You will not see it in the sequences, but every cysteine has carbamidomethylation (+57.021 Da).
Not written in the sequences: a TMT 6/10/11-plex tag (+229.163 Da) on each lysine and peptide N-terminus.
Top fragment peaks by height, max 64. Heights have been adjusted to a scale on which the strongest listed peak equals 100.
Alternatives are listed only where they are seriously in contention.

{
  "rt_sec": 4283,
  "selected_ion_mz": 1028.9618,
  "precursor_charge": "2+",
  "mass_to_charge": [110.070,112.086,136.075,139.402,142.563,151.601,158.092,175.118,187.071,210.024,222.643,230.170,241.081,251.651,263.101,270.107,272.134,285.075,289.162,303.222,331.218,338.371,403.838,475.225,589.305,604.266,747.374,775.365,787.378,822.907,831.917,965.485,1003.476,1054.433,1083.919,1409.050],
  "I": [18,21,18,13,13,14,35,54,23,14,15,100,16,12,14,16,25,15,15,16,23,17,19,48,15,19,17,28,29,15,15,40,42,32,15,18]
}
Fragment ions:
175.12	y1
289.16	y2
475.23	y4
604.27	y5
1054.43	y9
331.22	b1
589.31	b3
775.37	b5
1003.48	b7
158.09	y1-NH3
272.13	y2-NH3
303.22	a1
747.37	a5
187.07	EG internal
112.09	immonium R-NH3
136.08	immonium Y
230.17	intact tag
Assignment: TEEGEIDYSAEEGENR
How sure: 0.99
Other possibilities: -
PTMs: only the fixed ones | Molecular formula: C81[13C]4H130N21[15N]O37 | Matched intensity: 62% | Backbone bonds with an ion: 8 of 15 | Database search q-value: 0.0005 | From protein: Heterogeneous nuclear ribonucleoprotein L-like (HNRNPLL, Q8WVV9) | Location: 27-42 | Neutral mass: 2055.909 Da

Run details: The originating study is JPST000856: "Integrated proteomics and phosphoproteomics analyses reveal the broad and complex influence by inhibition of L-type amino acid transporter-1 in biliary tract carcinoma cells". Origin (species): Homo sapiens. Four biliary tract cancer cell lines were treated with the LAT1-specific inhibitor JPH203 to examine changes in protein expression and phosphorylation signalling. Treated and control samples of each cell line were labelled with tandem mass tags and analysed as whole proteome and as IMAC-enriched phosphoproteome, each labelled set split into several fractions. Recorded for this sample: strain: KKU-055; material: biliary tract cancer cells; extract: whole proteome. Proteolysis: trypsin. The peptides were measured on Q Exactive.